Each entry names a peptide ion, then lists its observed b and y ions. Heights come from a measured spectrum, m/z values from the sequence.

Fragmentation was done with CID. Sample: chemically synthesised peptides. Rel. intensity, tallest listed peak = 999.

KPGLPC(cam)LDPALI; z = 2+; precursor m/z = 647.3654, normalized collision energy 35
1) 226.155   12 <b2>
2) 245.186   64 <y2>
3) 283.176   6 <b3>
4) 316.223   6 <y3>
5) 327.176   3 <b6(2+)>
6) 396.261   336 <b4>
7) 413.276   157 <y4>
8) 441.231   1 <b8(2+)>
9) 489.758   5 <b9(2+)>
10) 493.313   6 <b5>
11) 525.276   143 <b10(2+)>
12) 528.303   34 <y5>
13) 581.818   999 <b11(2+)>
14) 641.387   2 <y6>
15) 653.344   3 <b6>
16) 766.428   55 <b7>
17) 801.417   1 <y7>
18) 881.455   256 <b8>
19) 898.470   119 <y8>
20) 978.508   8 <b9>
21) 1011.554   1 <y9>
22) 1049.545   171 <b10>
23) 1068.576   15 <y10>
24) 1162.629   37 <b11>
25) 1165.629   3 <y11>

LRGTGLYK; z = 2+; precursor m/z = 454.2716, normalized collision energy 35
1) 147.113   140 <y1>
2) 240.644   4 <y4(2+)>
3) 270.192   59 <b2>
4) 310.176   254 <y2>
5) 327.214   11 <b3>
6) 381.219   17 <b7(2+)>
7) 397.730   39 <y7(2+)>
8) 423.260   51 <y3>
9) 428.262   22 <b4>
10) 480.282   17 <y4>
11) 485.283   68 <b5>
12) 581.329   32 <y5>
13) 598.367   859 <b6>
14) 638.351   144 <y6>
15) 761.430   999 <b7>
16) 794.452   2 <y7>

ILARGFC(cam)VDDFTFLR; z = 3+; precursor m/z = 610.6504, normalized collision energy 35
1) 175.119   17 <y1>
2) 218.139   1 <y3(2+)>
3) 227.175   122 <b2>
4) 256.171   1 <b5(2+)>
5) 268.663   9 <y4(2+)>
6) 288.203   62 <y2>
7) 298.213   9 <b3>
8) 329.705   5 <b6(2+)>
9) 342.197   45 <y5(2+)>
10) 399.711   48 <y6(2+)>
11) 409.721   219 <b7(2+)>
12) 435.271   343 <y3>
13) 454.314   46 <b4>
14) 457.224   46 <y7(2+)>
15) 459.255   176 <b8(2+)>
16) 506.759   52 <y8(2+)>
17) 511.335   19 <b5>
18) 516.768   630 <b9(2+)>
19) 536.319   653 <y4>
20) 574.282   392 <b10(2+)>
21) 586.774   105 <y9(2+)>
22) 647.816   156 <b11(2+)>
23) 658.404   113 <b6>
24) 660.308   22 <y10(2+)>
25) 683.388   369 <y5>
26) 688.819   10 <y11(2+)>
27) 698.340   108 <b12(2+)>
28) 766.869   50 <y12(2+)>
29) 771.874   78 <b13(2+)>
30) 798.414   422 <y6>
31) 802.388   999 <y13(2+)>
32) 818.434   196 <b7>
33) 828.416   80 <b14(2+)>
34) 858.930   300 <y14(2+)>
35) 913.441   636 <y7>
36) 917.503   142 <b8>
37) 1012.510   142 <y8>
38) 1032.530   48 <b9>
39) 1147.556   64 <b10>
40) 1172.541   12 <y9>
41) 1294.625   6 <b11>
42) 1319.609   1 <y10>
43) 1376.630   1 <y11>
44) 1395.673   1 <b12>
45) 1542.741   1 <b13>

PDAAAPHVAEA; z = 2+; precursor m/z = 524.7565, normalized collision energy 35
1) 213.087   143 <b2>
2) 219.098   27 <y2>
3) 284.124   135 <b3>
4) 290.135   38 <y3>
5) 312.161   6 <y6(2+)>
6) 330.659   79 <b7(2+)>
7) 347.680   14 <y7(2+)>
8) 355.161   106 <b4>
9) 380.193   139 <b8(2+)>
10) 383.198   8 <y8(2+)>
11) 389.203   35 <y4>
12) 415.711   168 <b9(2+)>
13) 426.198   222 <b5>
14) 476.230   36 <y10(2+)>
15) 480.233   999 <b10(2+)>
16) 623.315   484 <y6>
17) 660.310   85 <b7>
18) 694.352   175 <y7>
19) 759.378   143 <b8>
20) 765.389   129 <y8>
21) 830.416   121 <b9>
22) 836.426   207 <y9>
23) 951.453   95 <y10>
24) 959.458   21 <b10>

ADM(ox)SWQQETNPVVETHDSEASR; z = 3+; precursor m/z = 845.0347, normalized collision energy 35
1) 262.151   4 <y2>
2) 275.135   6 <y5(2+)>
3) 333.188   21 <y3>
4) 334.107   47 <b3>
5) 401.178   36 <y7(2+)>
6) 421.139   74 <b4>
7) 451.702   41 <y8(2+)>
8) 462.231   32 <y4>
9) 516.223   92 <y9(2+)>
10) 549.263   89 <y5>
11) 565.757   55 <y10(2+)>
12) 607.218   175 <b5>
13) 615.291   36 <y11(2+)>
14) 663.818   442 <y12(2+)>
15) 664.290   442 <y6>
16) 720.839   231 <y13(2+)>
17) 735.277   171 <b6>
18) 771.363   653 <y14(2+)>
19) 801.349   234 <y7>
20) 835.884   677 <y15(2+)>
21) 863.335   49 <b7>
22) 899.914   738 <y16(2+)>
23) 902.396   54 <y8>
24) 963.943   999 <y17(2+)>
25) 992.378   139 <b8>
26) 1031.439   138 <y9>
27) 1056.983   464 <y18(2+)>
28) 1093.426   60 <b9>
29) 1100.499   675 <y19(2+)>
30) 1100.958   675 <b19(2+)>
31) 1130.507   87 <y10>
32) 1136.477   14 <b20(2+)>
33) 1174.016   34 <y20(2+)>
34) 1179.993   30 <b21(2+)>
35) 1207.468   90 <b10>
36) 1229.576   10 <y11>
37) 1231.530   3 <y21(2+)>
38) 1326.628   44 <y12>
39) 1403.590   15 <b12>
40) 1440.671   9 <y13>
41) 1502.658   24 <b13>
42) 1541.719   25 <y14>
43) 1631.701   6 <b14>
44) 1732.748   2 <b15>

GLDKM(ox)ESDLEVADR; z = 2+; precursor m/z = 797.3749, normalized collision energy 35
1) 286.140   34 <b3>
2) 290.146   65 <y2>
3) 361.183   243 <y3>
4) 389.176   16 <b7(2+)>
5) 409.206   6 <y7(2+)>
6) 414.235   110 <b4>
7) 460.251   355 <y4>
8) 503.232   12 <b9(2+)>
9) 517.243   8 <y9(2+)>
10) 561.270   136 <b5>
11) 567.753   27 <b10(2+)>
12) 589.294   291 <y5>
13) 590.761   81 <y10(2+)>
14) 617.287   16 <b11(2+)>
15) 652.806   25 <b12(2+)>
16) 654.809   669 <y11(2+)>
17) 690.313   203 <b6>
18) 702.378   999 <y6>
19) 710.319   13 <b13(2+)>
20) 712.322   470 <y12(2+)>
21) 768.864   102 <y13(2+)>
22) 777.345   80 <b7>
23) 817.405   237 <y7>
24) 892.372   393 <b8>
25) 904.437   683 <y8>
26) 1005.456   132 <b9>
27) 1033.480   893 <y9>
28) 1134.498   220 <b10>
29) 1180.515   866 <y10>
30) 1233.567   185 <b11>
31) 1304.604   71 <b12>
32) 1308.610   28 <y11>
33) 1419.631   285 <b13>
34) 1423.637   31 <y12>

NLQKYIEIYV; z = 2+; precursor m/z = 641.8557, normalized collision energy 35
1) 228.134   35 <b2>
2) 281.150   427 <y2>
3) 324.179   1 <b5(2+)>
4) 356.193   53 <b3>
5) 394.234   54 <y3>
6) 445.243   46 <b7(2+)>
7) 484.288   53 <b4>
8) 501.785   522 <b8(2+)>
9) 523.276   131 <y4>
10) 528.292   94 <y8(2+)>
11) 583.316   999 <b9(2+)>
12) 584.834   63 <y9(2+)>
13) 647.351   18 <b5>
14) 760.435   185 <b6>
15) 799.424   23 <y6>
16) 889.478   226 <b7>
17) 927.519   42 <y7>
18) 1002.562   911 <b8>
19) 1055.577   68 <y8>
20) 1165.625   58 <b9>